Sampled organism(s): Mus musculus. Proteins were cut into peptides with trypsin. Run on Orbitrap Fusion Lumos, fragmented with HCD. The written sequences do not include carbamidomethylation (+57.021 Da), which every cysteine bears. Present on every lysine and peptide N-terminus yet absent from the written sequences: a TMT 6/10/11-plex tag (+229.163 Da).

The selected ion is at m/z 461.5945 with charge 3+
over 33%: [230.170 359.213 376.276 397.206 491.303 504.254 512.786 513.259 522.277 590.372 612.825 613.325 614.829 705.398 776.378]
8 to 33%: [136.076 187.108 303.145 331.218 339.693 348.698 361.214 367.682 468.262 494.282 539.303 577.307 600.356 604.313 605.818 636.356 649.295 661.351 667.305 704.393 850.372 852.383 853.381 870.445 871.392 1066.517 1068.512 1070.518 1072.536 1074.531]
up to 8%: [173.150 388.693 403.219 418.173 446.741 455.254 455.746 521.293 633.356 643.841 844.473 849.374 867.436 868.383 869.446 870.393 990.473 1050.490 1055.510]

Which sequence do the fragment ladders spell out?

With a charge of 3+, the precursor at m/z 461.5945 amounts to 1381.762 Da as a neutral molecule.

Stepping through the y ions from the C-terminus, beginning from water plus a proton (19.018):
y1 376.276: +357.258 = K(+229.16)
y2 491.303: +115.027 = D
y3 590.372: +99.069 = V
y4 705.398: +115.026 = D
Final y -> MH+: 677.37 = a gap that this step does not resolve

b ladder (N-terminus first), start = proton (1.007):
b1 359.213: +358.206 = E with the terminal +229.16
b2 522.277: +163.064 = Y

From b 522.277, y 705.398 and the neutral mass: 156.10 = R

The peptide assignment is EYRDVDK, for which the calculated mass is 1381.761 Da.

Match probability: 99%
Labelled peaks: {"376.276": "y1", "491.303": "y2", "590.372": "y3", "705.398": "y4", "512.786": "y6++", "359.213": "b1", "522.277": "b2", "339.693": "b3++", "397.206": "b4++", "446.741": "b5++", "504.254": "b6++", "844.473": "y5-NH3", "661.351": "b3-NH3", "776.378": "b4-NH3", "388.693": "b4-NH3++", "990.473": "b6-NH3", "331.218": "a1", "494.282": "a2", "136.076": "immonium Y", "230.170": "tag ion"}